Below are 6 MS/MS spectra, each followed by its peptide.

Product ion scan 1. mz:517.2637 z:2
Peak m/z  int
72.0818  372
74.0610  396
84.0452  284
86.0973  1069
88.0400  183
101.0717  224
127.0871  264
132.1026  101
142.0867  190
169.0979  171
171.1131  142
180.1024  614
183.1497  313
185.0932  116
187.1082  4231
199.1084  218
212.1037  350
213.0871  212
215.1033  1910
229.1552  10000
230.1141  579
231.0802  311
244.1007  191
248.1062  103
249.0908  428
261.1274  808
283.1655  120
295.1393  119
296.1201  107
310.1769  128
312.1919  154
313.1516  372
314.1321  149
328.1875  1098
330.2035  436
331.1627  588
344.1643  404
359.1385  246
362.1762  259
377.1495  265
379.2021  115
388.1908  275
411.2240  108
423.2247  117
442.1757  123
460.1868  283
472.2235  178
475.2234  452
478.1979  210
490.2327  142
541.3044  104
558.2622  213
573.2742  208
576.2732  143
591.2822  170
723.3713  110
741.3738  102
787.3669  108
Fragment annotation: {"132.1026": "y1 +L", "229.1552": "y2 +P", "330.2035": "y3 +T", "215.1033": "b2 +DV", "328.1875": "b3 +L", "475.2234": "b4 +M[+15.9949]", "576.2732": "b5 +T", "312.1919": "y3-H2O", "541.3044": "y5-H2O", "310.1769": "b3-H2O", "411.2240": "b4-CH4SO", "558.2622": "b5-H2O", "787.3669": "b7-H2O", "88.0400": "a1", "187.1082": "a2", "171.1131": "int. TP-CO", "199.1084": "int. TP", "212.1037": "int. TQ-H2O", "230.1141": "int. TQ", "231.0802": "int. M[+15.9949]T-H2O", "249.0908": "int. M[+15.9949]T", "261.1274": "int. LM[+15.9949]", "313.1516": "int. TQT-H2O", "331.1627": "int. TQT", "344.1643": "int. LM[+15.9949]T-H2O", "359.1385": "int. M[+15.9949]TQ-H2O", "362.1762": "int. LM[+15.9949]T", "377.1495": "int. M[+15.9949]TQ", "478.1979": "int. M[+15.9949]TQT", "490.2327": "int. LM[+15.9949]TQ", "72.0818": "imm(V)", "74.0610": "imm(T)", "84.0452": "imm(Q-NH3)", "86.0973": "imm(L/I)", "101.0717": "imm(Q)"}
Rank 1: DVLM[+15.9949]TQTPL
Probability correct: 99%

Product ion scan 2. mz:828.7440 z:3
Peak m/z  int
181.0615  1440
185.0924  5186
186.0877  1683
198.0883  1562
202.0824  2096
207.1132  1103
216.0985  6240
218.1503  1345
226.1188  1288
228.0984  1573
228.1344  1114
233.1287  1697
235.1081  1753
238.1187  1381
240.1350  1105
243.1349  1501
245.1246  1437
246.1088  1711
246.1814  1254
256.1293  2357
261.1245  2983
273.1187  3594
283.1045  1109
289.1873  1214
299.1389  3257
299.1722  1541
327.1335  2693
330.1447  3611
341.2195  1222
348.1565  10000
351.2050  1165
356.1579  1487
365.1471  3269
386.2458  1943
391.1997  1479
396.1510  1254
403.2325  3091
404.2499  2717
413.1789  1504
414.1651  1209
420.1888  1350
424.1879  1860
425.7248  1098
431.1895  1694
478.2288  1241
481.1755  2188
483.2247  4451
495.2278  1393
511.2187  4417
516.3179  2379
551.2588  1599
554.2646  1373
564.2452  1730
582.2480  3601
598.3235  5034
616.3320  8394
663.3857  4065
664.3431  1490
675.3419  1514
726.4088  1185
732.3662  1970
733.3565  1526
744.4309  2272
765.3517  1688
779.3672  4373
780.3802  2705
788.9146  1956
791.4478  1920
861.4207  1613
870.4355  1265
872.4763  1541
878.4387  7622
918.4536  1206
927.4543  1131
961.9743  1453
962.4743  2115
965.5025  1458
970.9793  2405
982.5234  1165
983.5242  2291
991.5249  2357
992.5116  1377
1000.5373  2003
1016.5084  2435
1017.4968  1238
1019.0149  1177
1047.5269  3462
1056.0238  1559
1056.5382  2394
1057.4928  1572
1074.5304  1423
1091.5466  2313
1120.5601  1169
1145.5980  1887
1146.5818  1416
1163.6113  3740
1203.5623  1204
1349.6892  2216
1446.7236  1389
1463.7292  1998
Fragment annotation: {"246.1814": "y2 +VK", "404.2499": "y4 +GT", "616.3320": "y6 +PD", "744.4309": "y7 +K", "872.4763": "y8 +Q", "1000.5373": "y9 +Q", "1163.6113": "y10 +Y", "1349.6892": "y11 +W", "675.3419": "y11^2", "1463.7292": "y12 +N", "732.3662": "y12^2", "788.9146": "y13^2 +L", "870.4355": "y14^2 +Y", "927.4543": "y15^2 +N", "970.9793": "y16^2 +S", "1056.0238": "y18^2 +GI", "246.1088": "b3 +SAS", "431.1895": "b5 +QG", "386.2458": "y4-H2O", "598.3235": "y6-H2O", "726.4088": "y7-H2O", "982.5234": "y9-H2O", "983.5242": "y9-NH3", "1145.5980": "y10-H2O", "1146.5818": "y10-NH3", "1446.7236": "y12-NH3", "861.4207": "y14-H2O^2", "918.4536": "y15-H2O^2", "961.9743": "y16-H2O^2", "962.4743": "y16-NH3^2", "1019.0149": "y17-NH3^2", "1047.5269": "y18-NH3^2", "228.0984": "b3-H2O", "356.1579": "b4-H2O", "413.1789": "b5-H2O", "414.1651": "b5-NH3", "273.1187": "int. SQG", "299.1722": "int. QGI", "365.1471": "int. SNY", "391.1997": "int. NYL", "420.1888": "int. YQQ", "478.2288": "int. ISNY"}
Rank 1: SASQGISNYLNWYQQKPDGTVK
Probability correct: 99%

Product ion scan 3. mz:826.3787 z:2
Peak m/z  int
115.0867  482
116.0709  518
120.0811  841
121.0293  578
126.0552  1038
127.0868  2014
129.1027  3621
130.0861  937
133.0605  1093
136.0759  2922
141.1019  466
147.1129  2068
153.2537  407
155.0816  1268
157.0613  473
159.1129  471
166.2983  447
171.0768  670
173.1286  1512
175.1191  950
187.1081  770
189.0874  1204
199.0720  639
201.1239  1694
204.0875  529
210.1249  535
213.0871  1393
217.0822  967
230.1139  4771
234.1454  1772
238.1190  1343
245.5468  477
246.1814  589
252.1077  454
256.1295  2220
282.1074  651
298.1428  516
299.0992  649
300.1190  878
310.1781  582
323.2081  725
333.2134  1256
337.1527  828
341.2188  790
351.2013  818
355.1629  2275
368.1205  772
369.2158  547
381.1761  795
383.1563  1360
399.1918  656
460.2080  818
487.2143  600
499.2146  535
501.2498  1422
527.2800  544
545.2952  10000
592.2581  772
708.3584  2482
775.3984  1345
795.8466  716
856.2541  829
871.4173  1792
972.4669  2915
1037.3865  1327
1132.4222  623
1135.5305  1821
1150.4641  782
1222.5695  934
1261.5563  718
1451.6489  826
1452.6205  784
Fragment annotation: {"147.1129": "y1 +K", "246.1814": "y2 +V", "333.2134": "y3 +S", "545.2952": "y5 +PD", "708.3584": "y6 +Y", "871.4173": "y7 +Y", "972.4669": "y8 +T", "1135.5305": "y9 +Y", "1222.5695": "y10 +S", "1451.6489": "y13 +DGG", "201.1239": "b2 +IS", "129.1027": "y1-H2O", "130.0861": "y1-NH3", "527.2800": "y5-H2O", "298.1428": "b3-H2O", "355.1629": "b4-H2O", "499.2146": "b6-H2O", "173.1286": "a2", "159.1129": "int. SV-CO", "187.1081": "int. SV", "213.0871": "int. PD", "282.1074": "int. PDS-H2O", "300.1190": "int. PDS", "136.0759": "imm(Y)"}
Rank 1: ISDGGSYTYYPDSVK
Probability correct: 99%

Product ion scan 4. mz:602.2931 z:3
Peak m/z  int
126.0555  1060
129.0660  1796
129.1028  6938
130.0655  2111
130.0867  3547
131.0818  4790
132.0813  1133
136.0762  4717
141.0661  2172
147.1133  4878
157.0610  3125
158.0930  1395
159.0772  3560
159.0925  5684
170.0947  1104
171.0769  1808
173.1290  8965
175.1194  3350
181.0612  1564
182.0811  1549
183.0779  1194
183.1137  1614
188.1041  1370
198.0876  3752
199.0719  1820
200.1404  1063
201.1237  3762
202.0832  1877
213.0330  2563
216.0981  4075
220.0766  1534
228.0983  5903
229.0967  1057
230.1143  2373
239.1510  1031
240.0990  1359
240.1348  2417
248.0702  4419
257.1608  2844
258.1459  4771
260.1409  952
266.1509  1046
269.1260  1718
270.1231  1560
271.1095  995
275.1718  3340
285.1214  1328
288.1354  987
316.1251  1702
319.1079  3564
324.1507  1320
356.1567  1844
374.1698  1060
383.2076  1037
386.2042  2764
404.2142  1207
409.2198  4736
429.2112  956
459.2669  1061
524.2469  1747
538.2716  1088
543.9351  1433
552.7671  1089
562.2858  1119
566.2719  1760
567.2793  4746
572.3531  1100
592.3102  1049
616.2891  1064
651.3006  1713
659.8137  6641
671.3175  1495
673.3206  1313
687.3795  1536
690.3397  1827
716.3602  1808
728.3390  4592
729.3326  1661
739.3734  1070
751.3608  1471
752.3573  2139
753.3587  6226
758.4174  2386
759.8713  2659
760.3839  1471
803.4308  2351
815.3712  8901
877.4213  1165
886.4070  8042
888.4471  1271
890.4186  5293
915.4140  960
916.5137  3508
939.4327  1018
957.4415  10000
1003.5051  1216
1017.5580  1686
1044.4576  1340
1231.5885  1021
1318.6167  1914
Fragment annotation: {"147.1133": "y1 +K", "275.1718": "y2 +Q", "404.2142": "y3 +Q[+0.9840]", "567.2793": "y4 +Y", "753.3587": "y5 +W", "890.4186": "y6 +H", "1003.5051": "y7 +L", "1231.5885": "y9 +NN", "1318.6167": "y10 +S", "659.8137": "y10^2", "716.3602": "y11^2 +I", "759.8713": "y12^2 +S", "159.0772": "b2 +AS", "374.1698": "b4 +QS", "129.1028": "y1-H2O", "130.0867": "y1-NH3", "257.1608": "y2-H2O", "258.1459": "y2-NH3", "386.2042": "y3-H2O", "651.3006": "y10-NH3^2", "751.3608": "y12-NH3^2", "141.0661": "b2-H2O", "269.1260": "b3-H2O", "356.1567": "b4-H2O", "131.0818": "a2", "316.1251": "int. SNN", "429.2112": "int. ISNN", "136.0762": "imm(Y)", "159.0925": "imm(W)"}
Rank 1: ASQSISNNLHWYQ[+0.9840]QK
Probability correct: 99%

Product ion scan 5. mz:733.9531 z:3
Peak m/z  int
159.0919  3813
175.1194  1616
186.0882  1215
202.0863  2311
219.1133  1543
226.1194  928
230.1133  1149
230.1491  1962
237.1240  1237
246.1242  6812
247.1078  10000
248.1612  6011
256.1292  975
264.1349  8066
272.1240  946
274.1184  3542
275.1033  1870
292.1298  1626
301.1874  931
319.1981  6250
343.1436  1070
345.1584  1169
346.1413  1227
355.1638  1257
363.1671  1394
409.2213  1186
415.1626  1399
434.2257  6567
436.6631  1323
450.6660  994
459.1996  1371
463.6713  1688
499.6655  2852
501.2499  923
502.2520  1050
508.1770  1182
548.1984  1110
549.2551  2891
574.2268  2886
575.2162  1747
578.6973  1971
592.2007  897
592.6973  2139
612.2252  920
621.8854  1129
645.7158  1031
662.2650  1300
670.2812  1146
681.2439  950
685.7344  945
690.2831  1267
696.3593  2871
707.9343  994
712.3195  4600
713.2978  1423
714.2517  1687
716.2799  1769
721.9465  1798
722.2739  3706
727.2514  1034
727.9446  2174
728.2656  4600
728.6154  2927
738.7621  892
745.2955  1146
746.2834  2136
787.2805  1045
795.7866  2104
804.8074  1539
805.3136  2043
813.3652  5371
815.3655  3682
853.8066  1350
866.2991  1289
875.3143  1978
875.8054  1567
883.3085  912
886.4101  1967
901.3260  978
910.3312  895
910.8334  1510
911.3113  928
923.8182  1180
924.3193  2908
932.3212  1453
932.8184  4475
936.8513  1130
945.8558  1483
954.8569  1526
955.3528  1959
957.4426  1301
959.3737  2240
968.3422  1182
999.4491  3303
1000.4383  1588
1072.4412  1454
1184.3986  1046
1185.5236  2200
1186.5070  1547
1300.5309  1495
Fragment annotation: {"248.1612": "y2 +TK", "319.1981": "y3 +A", "434.2257": "y4 +D", "549.2551": "y5 +D", "712.3195": "y6 +Y", "813.3652": "y7 +T", "999.4491": "y8 +W", "1185.5236": "y10 +GE", "1300.5309": "y11 +D", "954.8569": "y17^2", "292.1298": "b2 +QY", "363.1671": "b3 +A", "230.1491": "y2-H2O", "301.1874": "y3-H2O", "853.8066": "y15-NH3^2", "910.3312": "y16-H2O^2", "910.8334": "y16-NH3^2", "945.8558": "y17-H2O^2", "274.1184": "b2-H2O", "275.1033": "b2-NH3", "345.1584": "b3-H2O", "346.1413": "b3-NH3", "459.1996": "b4-H2O", "1184.3986": "b11-NH3", "264.1349": "a2", "727.9446": "precursor-H2O^3", "272.1240": "int. GVD", "159.0919": "imm(W)", "955.3528": "y17^2 M+1"}
Rank 1: QYANDNGVDGEWTYDDATK with a calcium ion in place of two protons (+37.947 Da); the site is not settled
Probability correct: 90%

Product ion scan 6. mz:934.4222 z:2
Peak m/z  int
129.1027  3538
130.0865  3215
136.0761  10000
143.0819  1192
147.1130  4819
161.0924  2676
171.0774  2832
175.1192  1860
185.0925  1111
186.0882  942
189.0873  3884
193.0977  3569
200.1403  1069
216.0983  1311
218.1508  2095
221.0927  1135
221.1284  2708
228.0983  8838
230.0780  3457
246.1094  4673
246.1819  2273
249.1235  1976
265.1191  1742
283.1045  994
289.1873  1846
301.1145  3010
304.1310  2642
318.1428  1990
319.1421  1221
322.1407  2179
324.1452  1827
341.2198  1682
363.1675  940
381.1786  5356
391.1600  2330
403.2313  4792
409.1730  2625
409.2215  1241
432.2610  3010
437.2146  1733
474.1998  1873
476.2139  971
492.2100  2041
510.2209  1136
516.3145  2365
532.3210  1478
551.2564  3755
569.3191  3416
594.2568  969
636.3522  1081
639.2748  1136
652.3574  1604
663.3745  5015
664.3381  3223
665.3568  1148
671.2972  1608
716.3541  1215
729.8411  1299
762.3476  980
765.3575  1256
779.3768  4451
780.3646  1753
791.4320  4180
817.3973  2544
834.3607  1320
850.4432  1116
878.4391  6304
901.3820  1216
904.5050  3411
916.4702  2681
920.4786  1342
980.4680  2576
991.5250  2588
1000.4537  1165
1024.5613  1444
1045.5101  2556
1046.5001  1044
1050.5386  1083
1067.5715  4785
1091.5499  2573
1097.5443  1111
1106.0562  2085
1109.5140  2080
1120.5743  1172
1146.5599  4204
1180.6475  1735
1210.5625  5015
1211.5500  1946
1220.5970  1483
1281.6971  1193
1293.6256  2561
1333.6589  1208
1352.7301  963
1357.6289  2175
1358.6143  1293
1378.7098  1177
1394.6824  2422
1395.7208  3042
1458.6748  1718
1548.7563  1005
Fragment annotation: {"147.1130": "y1 +K", "246.1819": "y2 +V", "432.2610": "y3 +W", "569.3191": "y4 +H", "716.3541": "y5 +M[+15.9949]", "817.3973": "y6 +T", "980.4680": "y7 +Y", "1109.5140": "y8 +E", "1210.5625": "y9 +T", "1357.6289": "y10 +F", "1458.6748": "y11 +T", "729.8411": "y11^2", "189.0873": "b2 +TS", "246.1094": "b3 +G", "409.1730": "b4 +Y", "510.2209": "b5 +T", "129.1027": "y1-H2O", "130.0865": "y1-NH3", "652.3574": "y5-CH4SO", "916.4702": "y7-CH4SO", "1045.5101": "y8-CH4SO", "1146.5599": "y9-CH4SO", "1293.6256": "y10-CH4SO", "1394.6824": "y11-CH4SO", "171.0774": "b2-H2O", "228.0983": "b3-H2O", "391.1600": "b4-H2O", "492.2100": "b5-H2O", "639.2748": "b6-H2O", "161.0924": "a2", "381.1786": "a4", "304.1310": "int. GYT-H2O", "322.1407": "int. GYT", "136.0761": "imm(Y)"}
Rank 1: TSGYTFTEYTM[+15.9949]HWVK picked at isotope +1
Probability correct: 99%

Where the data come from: For digestion, trypsin was used. Instrument: Q Exactive HF; fragmentation: HCD.